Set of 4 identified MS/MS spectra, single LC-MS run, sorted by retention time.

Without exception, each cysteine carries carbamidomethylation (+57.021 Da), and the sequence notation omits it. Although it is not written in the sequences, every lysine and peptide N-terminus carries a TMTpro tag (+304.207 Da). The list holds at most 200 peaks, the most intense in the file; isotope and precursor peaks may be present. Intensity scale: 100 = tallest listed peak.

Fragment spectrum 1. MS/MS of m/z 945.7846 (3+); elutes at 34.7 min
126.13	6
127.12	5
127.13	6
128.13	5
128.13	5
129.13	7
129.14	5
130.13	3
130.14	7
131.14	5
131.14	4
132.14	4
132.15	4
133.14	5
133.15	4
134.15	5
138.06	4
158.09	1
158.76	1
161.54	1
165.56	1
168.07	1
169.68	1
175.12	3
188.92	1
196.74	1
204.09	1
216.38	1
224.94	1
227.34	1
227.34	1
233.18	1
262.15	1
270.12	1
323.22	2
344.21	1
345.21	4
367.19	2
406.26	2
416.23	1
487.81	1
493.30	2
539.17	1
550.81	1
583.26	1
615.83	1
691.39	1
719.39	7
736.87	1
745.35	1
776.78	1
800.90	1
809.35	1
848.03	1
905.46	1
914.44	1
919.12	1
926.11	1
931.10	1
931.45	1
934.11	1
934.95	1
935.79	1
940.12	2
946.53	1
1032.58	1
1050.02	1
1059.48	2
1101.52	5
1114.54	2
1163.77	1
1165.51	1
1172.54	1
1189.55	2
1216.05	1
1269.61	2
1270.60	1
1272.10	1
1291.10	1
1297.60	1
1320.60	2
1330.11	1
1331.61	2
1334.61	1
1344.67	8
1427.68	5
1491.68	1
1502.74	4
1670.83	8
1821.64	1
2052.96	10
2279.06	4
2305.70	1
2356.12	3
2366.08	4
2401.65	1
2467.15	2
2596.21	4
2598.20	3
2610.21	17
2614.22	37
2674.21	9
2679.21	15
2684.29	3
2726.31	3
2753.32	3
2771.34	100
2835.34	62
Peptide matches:
- TSPEPQREDASPAPGTTAEEAM(ox)SR (probable)
Ions assigned: 2835.34 [precursor], 2052.96 [y20-CH4SO], 1670.83 [b13], 1344.67 [b9], 130.14 [reporter ion], 129.13 [reporter ion], 719.39 [b4], 127.13 [reporter ion], 126.13 [reporter ion], 127.12 [reporter ion], 133.14 [reporter ion], 128.13 [reporter ion], 134.15 [reporter ion], 129.14 [reporter ion], 128.13 [reporter ion], 1101.52 [y11-CH4SO], 1427.68 [y15-CH4SO], 131.14 [reporter ion], 132.14 [reporter ion], 133.15 [reporter ion], 2366.08 [y23-CH4SO], 132.15 [reporter ion], 1502.74 [b11], 131.14 [reporter ion], 2279.06 [y22-CH4SO], 2356.12 [b20], 130.13 [reporter ion], 175.12 [y1], 406.26 [b1], 940.12 [precursor-NH3^3], 1269.61 [y13-CH4SO], 493.30 [b2], 262.15 [y2], 1491.68 [y15], 1165.51 [y11], 583.26 [y11^2], 691.39 [a4], 416.23 [y4-CH4SO], 550.81 [b7^2], 158.09 [y1-NH3], 809.35 [y7], 745.35 [y7-CH4SO]

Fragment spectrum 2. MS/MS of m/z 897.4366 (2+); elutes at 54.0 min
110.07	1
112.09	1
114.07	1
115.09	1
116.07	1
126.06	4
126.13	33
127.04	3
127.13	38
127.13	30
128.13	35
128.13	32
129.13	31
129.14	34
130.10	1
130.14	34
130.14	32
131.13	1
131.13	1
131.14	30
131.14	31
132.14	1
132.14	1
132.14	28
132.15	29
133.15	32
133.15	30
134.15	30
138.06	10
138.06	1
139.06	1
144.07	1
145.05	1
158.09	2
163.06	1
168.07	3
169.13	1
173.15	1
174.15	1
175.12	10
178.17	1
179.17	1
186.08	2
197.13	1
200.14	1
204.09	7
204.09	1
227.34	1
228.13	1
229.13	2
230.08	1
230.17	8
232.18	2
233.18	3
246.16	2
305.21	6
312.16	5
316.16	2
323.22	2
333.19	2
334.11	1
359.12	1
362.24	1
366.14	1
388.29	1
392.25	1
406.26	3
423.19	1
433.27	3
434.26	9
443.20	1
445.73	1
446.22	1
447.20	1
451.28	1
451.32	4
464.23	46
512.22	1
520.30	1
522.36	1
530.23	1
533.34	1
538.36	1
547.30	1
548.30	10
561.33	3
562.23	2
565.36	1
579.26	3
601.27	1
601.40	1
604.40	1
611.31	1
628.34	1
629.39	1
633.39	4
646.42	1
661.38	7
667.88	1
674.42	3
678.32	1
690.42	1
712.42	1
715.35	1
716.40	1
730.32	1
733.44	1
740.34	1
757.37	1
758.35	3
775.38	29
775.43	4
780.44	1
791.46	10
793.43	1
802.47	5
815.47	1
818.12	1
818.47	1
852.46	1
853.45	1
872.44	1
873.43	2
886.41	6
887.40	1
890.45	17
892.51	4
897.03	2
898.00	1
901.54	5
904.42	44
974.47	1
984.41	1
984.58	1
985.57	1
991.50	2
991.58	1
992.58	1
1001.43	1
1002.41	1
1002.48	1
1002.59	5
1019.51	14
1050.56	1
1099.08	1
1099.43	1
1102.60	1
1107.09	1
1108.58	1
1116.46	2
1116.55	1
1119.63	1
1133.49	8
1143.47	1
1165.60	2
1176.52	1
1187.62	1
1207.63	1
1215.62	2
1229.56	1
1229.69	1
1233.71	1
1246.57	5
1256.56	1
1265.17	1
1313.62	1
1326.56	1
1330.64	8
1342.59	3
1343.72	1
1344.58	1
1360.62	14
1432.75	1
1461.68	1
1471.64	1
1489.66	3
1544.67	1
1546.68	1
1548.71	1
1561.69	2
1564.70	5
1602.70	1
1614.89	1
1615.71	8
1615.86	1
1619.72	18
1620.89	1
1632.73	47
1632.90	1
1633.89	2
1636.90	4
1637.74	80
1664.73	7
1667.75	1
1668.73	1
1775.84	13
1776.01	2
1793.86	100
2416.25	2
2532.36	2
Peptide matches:
- ENINDEPVDMSAR (confident)
Ions assigned: 1793.86 [precursor], 464.23 [y4], 904.42 [y8], 127.13 [reporter ion], 128.13 [reporter ion], 130.14 [reporter ion], 129.14 [reporter ion], 126.13 [reporter ion], 130.14 [reporter ion], 133.15 [reporter ion], 128.13 [reporter ion], 129.13 [reporter ion], 131.14 [reporter ion], 131.14 [reporter ion], 134.15 [reporter ion], 127.13 [reporter ion], 133.15 [reporter ion], 775.38 [y7], 132.15 [reporter ion], 132.14 [reporter ion], 890.45 [b5], 1019.51 [b6], 1360.62 [y12], 175.12 [y1], 548.30 [b2], 434.26 [b1], 1133.49 [y10], 1330.64 [b9], 661.38 [b3], 886.41 [y8-H2O], 305.21 [tag ion], 312.16 [PVD internal], 1246.57 [y11], 633.39 [a3], 775.43 [b4], 758.35 [y7-NH3], 579.26 [y5], 406.26 [a1], 333.19 [y3], 316.16 [y3-NH3], 158.09 [y1-NH3], 991.50 [a6], 1116.46 [y10-NH3], 229.13 [y2-NH3], 562.23 [y5-NH3], 1215.62 [b8], 873.43 [b5-NH3], 246.16 [y2], 447.20 [y4-NH3], 520.30 [a2], 757.37 [y7-H2O], 887.40 [y8-NH3], 169.13 [PV-CO internal], 530.23 [PVDMS internal], 1313.62 [b9-NH3], 112.09 [imm R-NH3], 443.20 [PVDM internal], 230.08 [ND internal], 446.22 [y4-H2O], 1002.48 [b6-NH3], 197.13 [PV internal], 1461.68 [b10], 228.13 [NI internal], 678.32 [y6], 1187.62 [a8], 601.27 [PVDMSA internal], 1001.43 [y9-H2O], 359.12 [NDE internal], 872.44 [b5-H2O], 1229.56 [y11-NH3], 132.14 [reporter ion], 131.13 [reporter ion], 131.13 [reporter ion], 1116.55 [b7], 334.11 [DMS internal], 132.14 [reporter ion], 200.14 [NI-CO internal], 1548.71 [b11]

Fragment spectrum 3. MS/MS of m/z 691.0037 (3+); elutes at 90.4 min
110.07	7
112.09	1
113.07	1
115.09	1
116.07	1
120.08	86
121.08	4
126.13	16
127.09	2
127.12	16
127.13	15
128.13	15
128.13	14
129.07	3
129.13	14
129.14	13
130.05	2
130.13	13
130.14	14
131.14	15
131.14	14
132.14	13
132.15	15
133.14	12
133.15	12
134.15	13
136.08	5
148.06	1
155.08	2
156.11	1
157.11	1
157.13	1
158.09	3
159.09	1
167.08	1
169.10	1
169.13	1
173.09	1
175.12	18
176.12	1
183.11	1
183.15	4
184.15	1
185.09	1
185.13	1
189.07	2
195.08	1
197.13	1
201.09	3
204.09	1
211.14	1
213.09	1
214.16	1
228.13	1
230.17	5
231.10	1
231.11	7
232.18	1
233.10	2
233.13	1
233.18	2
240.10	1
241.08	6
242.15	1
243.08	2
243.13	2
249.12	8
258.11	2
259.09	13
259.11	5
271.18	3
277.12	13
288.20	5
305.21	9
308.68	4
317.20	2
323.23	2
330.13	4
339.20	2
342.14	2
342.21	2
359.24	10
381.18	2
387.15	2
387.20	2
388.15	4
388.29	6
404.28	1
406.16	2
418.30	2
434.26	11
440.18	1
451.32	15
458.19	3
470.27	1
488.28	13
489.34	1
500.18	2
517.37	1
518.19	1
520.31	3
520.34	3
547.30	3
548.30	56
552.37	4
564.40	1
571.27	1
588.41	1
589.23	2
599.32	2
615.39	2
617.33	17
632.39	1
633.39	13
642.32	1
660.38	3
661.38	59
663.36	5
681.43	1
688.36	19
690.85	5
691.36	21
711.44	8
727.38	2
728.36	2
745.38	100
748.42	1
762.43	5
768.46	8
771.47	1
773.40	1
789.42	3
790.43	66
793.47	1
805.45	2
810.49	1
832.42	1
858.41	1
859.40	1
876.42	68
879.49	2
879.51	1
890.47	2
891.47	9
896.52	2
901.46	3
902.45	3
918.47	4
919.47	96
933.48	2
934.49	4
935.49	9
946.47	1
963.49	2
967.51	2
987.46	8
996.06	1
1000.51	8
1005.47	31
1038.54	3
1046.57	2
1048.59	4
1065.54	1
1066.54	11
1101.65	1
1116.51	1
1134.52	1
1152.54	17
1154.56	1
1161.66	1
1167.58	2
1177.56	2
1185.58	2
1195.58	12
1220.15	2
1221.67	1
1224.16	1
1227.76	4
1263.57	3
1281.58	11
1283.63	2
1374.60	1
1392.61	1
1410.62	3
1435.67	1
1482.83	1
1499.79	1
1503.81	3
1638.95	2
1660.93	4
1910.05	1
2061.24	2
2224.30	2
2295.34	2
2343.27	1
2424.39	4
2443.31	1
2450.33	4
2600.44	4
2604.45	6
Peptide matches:
- ENIEEFEMGAEEAIR (confident)
Ions assigned: 745.38 [y7], 919.47 [b5], 120.08 [imm F], 876.42 [y8], 790.43 [b4], 661.38 [b3], 548.30 [b2], 1005.47 [y9], 688.36 [y6], 175.12 [y1], 1152.54 [y10], 617.33 [y5], 127.12 [reporter ion], 126.13 [reporter ion], 132.15 [reporter ion], 131.14 [reporter ion], 127.13 [reporter ion], 128.13 [reporter ion], 129.13 [reporter ion], 130.14 [reporter ion], 131.14 [reporter ion], 128.13 [reporter ion], 633.39 [a3], 259.09 [EE internal], 130.13 [reporter ion], 277.12 [EF internal], 488.28 [y4], 132.14 [reporter ion], 134.15 [reporter ion], 129.14 [reporter ion], 1195.58 [b7], 133.15 [reporter ion], 133.14 [reporter ion], 1281.58 [y11], 434.26 [b1], 1066.54 [b6], 359.24 [y3], 305.21 [tag ion], 891.47 [a5], 249.12 [EF-CO internal], 987.46 [y9-H2O], 241.08 [EE-H2O internal], 762.43 [a4], 288.20 [y2], 259.11 [EF-H2O internal], 388.15 [EEF-H2O internal], 121.08 [imm F isotope], 330.13 [AEE internal], 1263.57 [y11-H2O], 902.45 [b5-NH3], 271.18 [y2-NH3], 1038.54 [a6], 201.09 [AE internal], 1410.62 [y12], 158.09 [y1-NH3], 520.31 [a2], 901.46 [b5-H2O], 129.07 [GA internal], 727.38 [y7-H2O], 189.07 [MG internal], 728.36 [y7-NH3], 599.32 [y5-H2O], 258.11 [GAE internal], 342.21 [y3-NH3], 1167.58 [a7], 1177.56 [b7-H2O], 387.15 [GAEE internal], 243.13 [IE internal], 406.16 [EEF internal], 231.10 [EE-CO internal], 858.41 [y8-H2O], 859.40 [y8-NH3], 157.13 [AI-CO internal], 773.40 [b4-NH3], 173.09 [AE-CO internal], 470.27 [y4-H2O], 185.13 [AI internal], 228.13 [NI internal], 240.10 [GAE-H2O internal], 112.09 [imm R-NH3], 1392.61 [y12-H2O], 176.12 [y1 isotope], 157.11 [y1-H2O], 1134.52 [y10-H2O]

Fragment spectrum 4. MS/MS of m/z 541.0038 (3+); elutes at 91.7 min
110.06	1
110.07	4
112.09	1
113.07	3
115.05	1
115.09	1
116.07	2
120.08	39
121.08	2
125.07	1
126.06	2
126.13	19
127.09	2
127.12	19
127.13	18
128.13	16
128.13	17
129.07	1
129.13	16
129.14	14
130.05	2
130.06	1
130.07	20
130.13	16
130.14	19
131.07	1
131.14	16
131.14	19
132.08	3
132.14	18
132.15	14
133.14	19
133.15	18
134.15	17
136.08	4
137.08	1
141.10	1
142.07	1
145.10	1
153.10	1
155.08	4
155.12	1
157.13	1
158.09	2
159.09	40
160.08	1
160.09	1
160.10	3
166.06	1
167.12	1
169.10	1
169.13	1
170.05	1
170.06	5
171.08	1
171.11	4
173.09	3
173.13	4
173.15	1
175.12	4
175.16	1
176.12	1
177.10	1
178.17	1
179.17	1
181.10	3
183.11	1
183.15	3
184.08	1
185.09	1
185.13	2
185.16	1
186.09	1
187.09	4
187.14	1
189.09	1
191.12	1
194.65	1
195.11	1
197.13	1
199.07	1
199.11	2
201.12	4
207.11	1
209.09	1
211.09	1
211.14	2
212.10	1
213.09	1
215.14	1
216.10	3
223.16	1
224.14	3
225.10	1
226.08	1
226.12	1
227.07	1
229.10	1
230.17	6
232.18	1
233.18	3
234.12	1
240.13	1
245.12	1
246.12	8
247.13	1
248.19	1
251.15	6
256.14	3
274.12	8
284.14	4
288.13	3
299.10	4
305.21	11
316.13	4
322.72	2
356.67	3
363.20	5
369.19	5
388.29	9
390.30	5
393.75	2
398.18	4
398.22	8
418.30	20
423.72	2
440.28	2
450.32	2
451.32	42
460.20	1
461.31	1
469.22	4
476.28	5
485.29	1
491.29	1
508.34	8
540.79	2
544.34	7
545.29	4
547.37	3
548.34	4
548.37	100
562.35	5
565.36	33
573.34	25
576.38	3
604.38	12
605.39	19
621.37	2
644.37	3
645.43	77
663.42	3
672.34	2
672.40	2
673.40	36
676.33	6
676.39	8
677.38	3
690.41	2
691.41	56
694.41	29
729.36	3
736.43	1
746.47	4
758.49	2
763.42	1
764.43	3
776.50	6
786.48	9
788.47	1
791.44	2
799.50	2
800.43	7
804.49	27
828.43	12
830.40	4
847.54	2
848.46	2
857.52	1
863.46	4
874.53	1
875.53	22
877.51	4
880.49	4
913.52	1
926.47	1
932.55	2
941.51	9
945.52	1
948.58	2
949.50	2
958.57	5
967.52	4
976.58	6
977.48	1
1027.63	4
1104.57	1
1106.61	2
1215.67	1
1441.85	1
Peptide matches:
- LWSLATPPK (confident)
Ions assigned: 548.37 [y2], 645.43 [y3], 691.41 [b3], 451.32 [y1], 159.09 [imm W], 673.40 [b3-H2O], 804.49 [b4], 875.53 [b5], 418.30 [b1], 130.14 [reporter ion], 127.12 [reporter ion], 133.14 [reporter ion], 126.13 [reporter ion], 131.14 [reporter ion], 132.14 [reporter ion], 127.13 [reporter ion], 133.15 [reporter ion], 128.13 [reporter ion], 134.15 [reporter ion], 130.13 [reporter ion], 129.13 [reporter ion], 128.13 [reporter ion], 131.14 [reporter ion], 132.15 [reporter ion], 129.14 [reporter ion], 604.38 [b2], 305.21 [tag ion], 786.48 [b4-H2O], 274.12 [WS internal], 246.12 [WS-CO internal], 976.58 [b6], 776.50 [a4], 390.30 [a1], 958.57 [b6-H2O], 173.13 [SL-CO internal], 171.11 [TP-CO internal], 155.08 [AT-H2O internal], 746.47 [y4], 201.12 [SL internal], 173.09 [AT internal], 160.10 [imm W isotope], 663.42 [a3], 181.10 [TP-H2O internal], 576.38 [a2], 199.11 [TP internal], 799.50 [y5-H2O], 847.54 [a5], 185.13 [LA internal], 948.58 [a6], 157.13 [LA-CO internal], 183.11 [SL-H2O internal], 195.11 [PP internal], 145.10 [AT-CO internal], 247.13 [WS-CO internal isotope], 167.12 [PP-CO internal], 857.52 [b5-H2O]

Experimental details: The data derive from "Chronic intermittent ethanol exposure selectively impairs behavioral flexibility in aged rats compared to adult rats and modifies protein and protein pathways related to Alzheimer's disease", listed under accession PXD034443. Species: Rattus norvegicus. Sample conditions: material: hippocampus; time: young adult (8 weeks old at start); tmt mix: ethanol gavage and water gavage rats; fraction: 2. The peptides result from digestion with trypsin. The mass spectrometer was Q Exactive HF.